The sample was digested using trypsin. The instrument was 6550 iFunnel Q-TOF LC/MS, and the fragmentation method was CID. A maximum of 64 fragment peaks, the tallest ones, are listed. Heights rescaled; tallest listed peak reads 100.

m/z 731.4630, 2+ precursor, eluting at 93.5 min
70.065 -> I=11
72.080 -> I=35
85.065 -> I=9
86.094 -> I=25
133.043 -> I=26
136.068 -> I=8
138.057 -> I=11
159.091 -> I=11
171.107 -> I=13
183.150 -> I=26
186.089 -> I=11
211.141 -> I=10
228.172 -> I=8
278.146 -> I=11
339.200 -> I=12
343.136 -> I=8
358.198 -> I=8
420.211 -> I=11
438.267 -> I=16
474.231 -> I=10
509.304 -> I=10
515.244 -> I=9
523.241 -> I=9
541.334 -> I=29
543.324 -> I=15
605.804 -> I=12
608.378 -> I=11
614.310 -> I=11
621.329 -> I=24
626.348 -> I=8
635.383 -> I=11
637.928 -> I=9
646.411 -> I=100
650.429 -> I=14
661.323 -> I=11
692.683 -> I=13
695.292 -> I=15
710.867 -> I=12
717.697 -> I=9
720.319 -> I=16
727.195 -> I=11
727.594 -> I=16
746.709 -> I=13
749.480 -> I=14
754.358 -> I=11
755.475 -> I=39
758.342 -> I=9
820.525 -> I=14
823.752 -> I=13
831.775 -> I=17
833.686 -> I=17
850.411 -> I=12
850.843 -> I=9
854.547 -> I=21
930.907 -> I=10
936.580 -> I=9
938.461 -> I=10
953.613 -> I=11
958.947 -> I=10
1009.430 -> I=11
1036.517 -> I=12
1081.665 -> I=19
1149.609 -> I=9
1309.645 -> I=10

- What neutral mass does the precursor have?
  1460.911 Da [(m/z − 1.00728) × 2].

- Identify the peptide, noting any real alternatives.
  VAPIQVVIVPIWK (0.99)

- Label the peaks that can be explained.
  646.411 y11++, 755.475 y6, 72.080 Imm-V, 541.334 y9++, 86.094 Imm-L/I, 854.547 y7, 1081.665 y9, 438.267 int. PIQV, 543.324 y4, 820.525 b8, 339.200 int. PIQ, 159.091 Imm-W, 70.065 Imm-P, 953.613 y8, 608.378 b6, 509.304 b5, 936.580 y8-NH3

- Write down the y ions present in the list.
  y4, y6, y7, y8, y9 and y11.